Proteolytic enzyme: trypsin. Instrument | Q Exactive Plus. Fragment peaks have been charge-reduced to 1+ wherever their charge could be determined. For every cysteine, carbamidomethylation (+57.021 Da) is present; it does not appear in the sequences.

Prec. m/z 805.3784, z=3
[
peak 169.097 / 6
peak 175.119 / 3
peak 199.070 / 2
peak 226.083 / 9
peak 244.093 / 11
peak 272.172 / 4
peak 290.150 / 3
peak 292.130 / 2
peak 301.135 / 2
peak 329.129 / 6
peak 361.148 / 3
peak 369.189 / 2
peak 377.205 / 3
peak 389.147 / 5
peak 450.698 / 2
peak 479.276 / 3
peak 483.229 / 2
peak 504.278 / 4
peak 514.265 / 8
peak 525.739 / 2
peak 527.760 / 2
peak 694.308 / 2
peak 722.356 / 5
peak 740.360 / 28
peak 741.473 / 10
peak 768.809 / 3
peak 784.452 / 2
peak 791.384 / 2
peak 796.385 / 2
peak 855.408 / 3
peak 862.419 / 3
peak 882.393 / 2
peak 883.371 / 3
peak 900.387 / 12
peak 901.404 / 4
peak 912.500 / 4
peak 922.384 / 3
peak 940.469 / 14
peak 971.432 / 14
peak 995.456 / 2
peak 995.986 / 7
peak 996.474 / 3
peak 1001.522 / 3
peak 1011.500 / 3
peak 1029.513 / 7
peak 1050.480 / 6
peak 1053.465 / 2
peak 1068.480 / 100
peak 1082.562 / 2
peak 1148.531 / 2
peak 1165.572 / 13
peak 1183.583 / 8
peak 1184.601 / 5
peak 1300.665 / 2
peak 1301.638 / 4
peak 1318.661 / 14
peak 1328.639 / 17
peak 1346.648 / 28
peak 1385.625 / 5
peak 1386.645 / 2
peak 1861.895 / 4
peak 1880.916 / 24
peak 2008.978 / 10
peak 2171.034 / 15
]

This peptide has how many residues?
Its length is 21 residues.

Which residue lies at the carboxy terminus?
Lysine (K).

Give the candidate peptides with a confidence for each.
ENYQGIRPAPGYPACPEHTEK
Match confidence: near certain, 99%
Close rivals: none in contention

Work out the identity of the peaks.
* 169.097 = int(PA)
* 226.083 = b2-H2O+
* 244.093 = b2+
* 292.130 = int(YQ)
* 329.129 = int(PAC)
* 377.205 = y3+
* 389.147 = b3-H2O+
* 450.698 = y7++
* 514.265 = y4+
* 525.739 = y9-H2O++
* 722.356 = b13++
* 740.360 = y6+
* 855.408 = y15++
* 883.371 = y7-NH3+
* 900.387 = y7+
* 940.469 = y17++
* 971.432 = y8+
* 995.986 = y18-NH3++
* 1001.522 = a9+
* 1011.500 = b9-H2O+
* 1029.513 = b9+
* 1050.480 = y9-H2O+
* 1068.480 = y9+
* 1165.572 = b11-H2O+
* 1183.583 = b11+
* 1318.661 = a12+
* 1328.639 = b12-H2O+
* 1346.648 = b12+
* 1385.625 = y12+
* 1861.895 = y17-H2O+
* 2171.034 = y19+

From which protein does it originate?
Methionine synthase (TUM16652_32540, A0ABD0BWX8), residues 1128 to 1148 (shared; other genes: 9).